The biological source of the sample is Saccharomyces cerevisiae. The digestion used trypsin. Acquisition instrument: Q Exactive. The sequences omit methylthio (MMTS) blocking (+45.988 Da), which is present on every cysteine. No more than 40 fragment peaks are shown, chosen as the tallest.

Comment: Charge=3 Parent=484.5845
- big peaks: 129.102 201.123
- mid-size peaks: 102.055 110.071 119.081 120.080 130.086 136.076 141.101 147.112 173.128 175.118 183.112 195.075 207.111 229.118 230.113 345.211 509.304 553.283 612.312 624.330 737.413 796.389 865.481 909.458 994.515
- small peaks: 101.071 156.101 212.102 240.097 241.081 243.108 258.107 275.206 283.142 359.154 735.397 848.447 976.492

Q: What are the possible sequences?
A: DITQEQIDSFKK
Estimated probability: 0.99

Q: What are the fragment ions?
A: 101.07 (imm(Q)), 102.06 (imm(E)), 120.08 (imm(F)), 129.10 (y1-18), 130.09 (y1-17), 147.11 (y1), 201.12 (a2), 212.10 (int(TQ-18)), 229.12 (b2), 230.11 (int(TQ)), 240.10 (int(QE-18)), 258.11 (int(QE)), 275.21 (y2), 359.15 (int(TQE)), 509.30 (y4), 612.31 (y10(2+)), 624.33 (y5), 737.41 (y6), 848.45 (y7-17), 994.52 (y8)

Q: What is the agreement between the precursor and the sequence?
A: The deviation from the calculated m/z of 484.5841 is +0.9 ppm.

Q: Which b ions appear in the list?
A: b2.

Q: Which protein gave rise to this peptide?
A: Mevalonate kinase (ERG12, P07277), residues 365 to 376.